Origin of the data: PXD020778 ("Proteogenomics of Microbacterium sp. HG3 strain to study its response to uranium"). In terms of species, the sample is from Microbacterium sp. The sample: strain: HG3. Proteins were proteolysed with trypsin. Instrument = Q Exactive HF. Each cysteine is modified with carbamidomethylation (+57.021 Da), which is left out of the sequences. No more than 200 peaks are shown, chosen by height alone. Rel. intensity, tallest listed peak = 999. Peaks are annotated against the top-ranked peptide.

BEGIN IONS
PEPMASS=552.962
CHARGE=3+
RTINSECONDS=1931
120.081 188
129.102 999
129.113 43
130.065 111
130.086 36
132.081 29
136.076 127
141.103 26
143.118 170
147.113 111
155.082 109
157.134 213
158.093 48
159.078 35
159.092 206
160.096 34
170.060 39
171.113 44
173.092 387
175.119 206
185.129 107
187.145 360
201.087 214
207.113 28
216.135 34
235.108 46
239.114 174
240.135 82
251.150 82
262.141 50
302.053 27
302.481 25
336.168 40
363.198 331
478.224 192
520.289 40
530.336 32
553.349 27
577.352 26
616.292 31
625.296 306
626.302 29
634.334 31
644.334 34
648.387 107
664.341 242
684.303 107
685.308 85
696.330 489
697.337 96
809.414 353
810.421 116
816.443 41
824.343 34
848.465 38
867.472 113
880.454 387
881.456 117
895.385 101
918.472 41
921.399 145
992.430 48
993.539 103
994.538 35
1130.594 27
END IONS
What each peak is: 175.119 -> y1 | 363.198 -> y3 | 478.224 -> y4 | 625.296 -> y5 | 696.330 -> y6 | 809.414 -> y7 | 880.454 -> y8 | 993.539 -> y9 | 1130.594 -> y10 | 201.087 -> b2 | 664.341 -> b6 | 848.465 -> b8 | 158.093 -> y1-NH3 | 173.092 -> a2 | 157.134 -> int(LA-CO) | 185.129 -> int(LA) | 239.114 -> int(TH) | 251.150 -> int(HL) | 336.168 -> int(PTH) | 520.289 -> int(PTHLA) | 120.081 -> Imm-F | 129.113 -> Imm-R | 626.302 -> y5 isotope | 697.337 -> y6 isotope | 810.421 -> y7 isotope | 881.456 -> y8 isotope | 994.538 -> y9 isotope
Best candidate: AEKPTHLAIAFDTSR, probability 99%
Modified residues: none
Matched intensity: 55%
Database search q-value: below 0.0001
Residues the ladder does not order: A1-E2, K3-T5, T13-S14